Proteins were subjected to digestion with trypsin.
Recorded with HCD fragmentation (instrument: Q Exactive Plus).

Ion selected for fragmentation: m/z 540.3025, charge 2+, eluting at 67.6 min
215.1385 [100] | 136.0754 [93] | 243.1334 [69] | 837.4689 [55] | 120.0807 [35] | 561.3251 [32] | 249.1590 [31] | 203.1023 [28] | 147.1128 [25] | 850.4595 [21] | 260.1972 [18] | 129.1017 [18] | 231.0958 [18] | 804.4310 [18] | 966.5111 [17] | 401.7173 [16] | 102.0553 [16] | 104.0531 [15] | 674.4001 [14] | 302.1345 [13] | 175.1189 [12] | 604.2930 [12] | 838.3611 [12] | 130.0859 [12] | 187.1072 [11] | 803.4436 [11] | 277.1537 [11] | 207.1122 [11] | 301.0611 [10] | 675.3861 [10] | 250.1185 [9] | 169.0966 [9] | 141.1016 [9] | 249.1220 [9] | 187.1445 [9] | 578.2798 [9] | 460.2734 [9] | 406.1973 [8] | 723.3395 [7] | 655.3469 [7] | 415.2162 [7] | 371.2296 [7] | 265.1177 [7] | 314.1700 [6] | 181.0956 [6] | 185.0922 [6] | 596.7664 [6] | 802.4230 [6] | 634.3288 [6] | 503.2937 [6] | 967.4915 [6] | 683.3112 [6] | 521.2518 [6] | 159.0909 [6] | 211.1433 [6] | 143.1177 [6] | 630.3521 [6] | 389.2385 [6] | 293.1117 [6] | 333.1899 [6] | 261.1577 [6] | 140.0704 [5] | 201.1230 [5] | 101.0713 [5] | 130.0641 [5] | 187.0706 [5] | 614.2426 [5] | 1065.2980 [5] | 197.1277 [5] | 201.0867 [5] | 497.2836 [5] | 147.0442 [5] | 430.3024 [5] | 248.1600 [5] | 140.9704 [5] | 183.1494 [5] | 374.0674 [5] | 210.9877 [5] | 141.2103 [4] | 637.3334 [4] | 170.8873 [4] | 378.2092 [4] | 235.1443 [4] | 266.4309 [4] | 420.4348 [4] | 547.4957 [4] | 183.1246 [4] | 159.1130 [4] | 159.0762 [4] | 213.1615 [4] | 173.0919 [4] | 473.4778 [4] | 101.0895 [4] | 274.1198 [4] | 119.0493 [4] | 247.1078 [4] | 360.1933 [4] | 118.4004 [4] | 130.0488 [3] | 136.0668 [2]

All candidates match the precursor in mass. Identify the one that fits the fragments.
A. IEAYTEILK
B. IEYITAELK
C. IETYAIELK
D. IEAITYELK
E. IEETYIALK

B, i.e. IEYITAELK.

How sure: confident
Labelled peaks:
imm E	102.0553
y1-H2O	129.1017
y1-NH3	130.0859
imm Y	136.0754
y1	147.1128
TA internal	173.0919
AE internal	201.0867
a2	215.1385
b2	243.1334
YI-CO internal	249.1590
y2	260.1972
EY-CO internal	265.1177
YI internal	277.1537
EY internal	293.1117
TAE internal	302.1345
AEL internal	314.1700
y3-H2O	371.2296
y3	389.2385
b3	406.1973
ITAE internal	415.2162
y4	460.2734
y5	561.3251
y6	674.4001
y7	837.4689
y8	966.5111